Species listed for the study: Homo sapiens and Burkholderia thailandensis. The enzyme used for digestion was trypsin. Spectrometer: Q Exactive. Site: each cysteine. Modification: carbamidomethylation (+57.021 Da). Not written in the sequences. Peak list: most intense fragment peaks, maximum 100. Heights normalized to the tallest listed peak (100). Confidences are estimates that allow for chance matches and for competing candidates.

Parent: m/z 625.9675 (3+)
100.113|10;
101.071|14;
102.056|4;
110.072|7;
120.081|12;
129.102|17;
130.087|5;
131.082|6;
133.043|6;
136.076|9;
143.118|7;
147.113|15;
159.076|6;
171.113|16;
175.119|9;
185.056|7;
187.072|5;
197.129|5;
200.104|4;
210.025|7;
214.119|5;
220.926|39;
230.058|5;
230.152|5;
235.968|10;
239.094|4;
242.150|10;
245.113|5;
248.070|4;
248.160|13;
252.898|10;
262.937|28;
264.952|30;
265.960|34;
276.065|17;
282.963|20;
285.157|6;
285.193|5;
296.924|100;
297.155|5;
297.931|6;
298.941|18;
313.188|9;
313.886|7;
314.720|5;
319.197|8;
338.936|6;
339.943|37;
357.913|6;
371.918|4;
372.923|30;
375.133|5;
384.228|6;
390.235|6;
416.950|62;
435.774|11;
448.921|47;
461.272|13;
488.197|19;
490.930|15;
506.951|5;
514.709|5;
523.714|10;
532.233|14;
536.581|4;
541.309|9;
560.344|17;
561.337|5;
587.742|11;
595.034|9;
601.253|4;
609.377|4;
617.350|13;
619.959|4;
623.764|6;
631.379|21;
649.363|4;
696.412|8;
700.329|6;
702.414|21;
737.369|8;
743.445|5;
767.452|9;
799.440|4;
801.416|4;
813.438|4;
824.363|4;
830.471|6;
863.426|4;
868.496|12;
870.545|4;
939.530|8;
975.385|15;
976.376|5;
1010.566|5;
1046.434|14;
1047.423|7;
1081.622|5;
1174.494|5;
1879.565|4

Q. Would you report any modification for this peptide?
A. No reportable modification.

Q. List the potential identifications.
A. CDVAREEDAQAAVAAATK [0.99]

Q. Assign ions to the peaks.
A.
| m/z | ion |
|---|---|
| 101.071 | Imm-Q |
| 102.056 | Imm-E |
| 129.102 | y1-H2O |
| 130.087 | y1-NH3 |
| 133.043 | a1 |
| 147.113 | y1 |
| 214.119 | AAA internal |
| 230.152 | y2-H2O |
| 242.150 | AAV internal |
| 248.070 | a2 |
| 248.160 | y2 |
| 276.065 | b2 |
| 313.188 | AAVA internal |
| 319.197 | y3 |
| 375.133 | b3 |
| 390.235 | y4 |
| 461.272 | y5 |
| 488.197 | b8++ |
| 514.709 | b9-H2O++ |
| 523.714 | b9++ |
| 560.344 | y6 |
| 587.742 | b10++ |
| 619.959 | p-H2O+++ |
| 631.379 | y7 |
| 702.414 | y8 |
| 813.438 | y9-NH3 |
| 830.471 | y9 |
| 975.385 | b8 |
| 1046.434 | b9 |
| 1174.494 | b10 |

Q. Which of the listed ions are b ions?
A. b2, b3, b8, b9 and b10.